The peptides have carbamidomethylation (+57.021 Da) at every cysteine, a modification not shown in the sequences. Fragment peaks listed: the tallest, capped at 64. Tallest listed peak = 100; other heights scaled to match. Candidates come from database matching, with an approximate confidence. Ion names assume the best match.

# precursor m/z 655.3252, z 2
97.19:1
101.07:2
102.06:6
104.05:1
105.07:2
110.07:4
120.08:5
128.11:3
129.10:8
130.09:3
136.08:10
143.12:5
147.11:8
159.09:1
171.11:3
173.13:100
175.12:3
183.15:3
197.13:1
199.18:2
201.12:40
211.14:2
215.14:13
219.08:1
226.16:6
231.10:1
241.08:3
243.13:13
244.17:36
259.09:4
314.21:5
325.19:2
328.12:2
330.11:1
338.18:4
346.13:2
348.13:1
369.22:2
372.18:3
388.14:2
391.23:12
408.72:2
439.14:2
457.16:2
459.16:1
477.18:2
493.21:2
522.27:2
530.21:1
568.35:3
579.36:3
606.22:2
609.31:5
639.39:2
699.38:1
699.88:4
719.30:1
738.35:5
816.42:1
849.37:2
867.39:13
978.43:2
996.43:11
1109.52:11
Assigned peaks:
147.11,y1 +K
244.17,y2 +P
391.23,y3 +F
522.27,y4 +M
609.31,y5 +S
738.35,y6 +E
867.39,y7 +E
996.43,y8 +E
1109.52,y9 +L
201.12,b2 +SI
314.21,b3 +L
129.10,y1-H2O
130.09,y1-NH3
226.16,y2-H2O
978.43,y8-H2O
173.13,a2
215.14,internal-LE-CO
219.08,internal-SM
231.10,internal-EE-CO
241.08,internal-EE-H2O
243.13,internal-LE
259.09,internal-EE
328.12,internal-EES-H2O
330.11,internal-ESM-H2O
346.13,internal-EES
348.13,internal-ESM
372.18,internal-LEE
388.14,internal-EEE
102.06,Imm-E
104.05,Imm-M
120.08,Imm-F
Proposed sequence: SILEEESMFPK, 99%
PTMs: none | Calculated monoisotopic mass: 1308.6272 Da | Intensity explained: 80% | Bond coverage: 9 of 10 | Peptide ends: one end was not made by the enzyme | Order taken from the database: S1-I2

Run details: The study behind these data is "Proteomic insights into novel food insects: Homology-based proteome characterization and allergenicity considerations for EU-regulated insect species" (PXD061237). The sample: material: dried whole insect powder. The digestion used trypsin. Mass spectrometer used: Q Exactive HF.